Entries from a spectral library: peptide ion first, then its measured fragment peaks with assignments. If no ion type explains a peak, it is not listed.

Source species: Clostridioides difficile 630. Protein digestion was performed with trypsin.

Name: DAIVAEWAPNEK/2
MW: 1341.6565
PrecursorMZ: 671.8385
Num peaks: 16
300.154 2 b3
341.146 1 PNE internal
399.224 1 b4
469.241 3 y4-18
470.225 2 y4-17
470.263 1 b5
487.251 33 y4
540.278 3 y5-18
541.267 1 y5-17
558.288 17 y5
599.304 2 b6
744.367 51 y6
855.403 19 y7-18
873.409 28 y7
944.447 100 y8
1043.512 84 y9
How sure: almost certain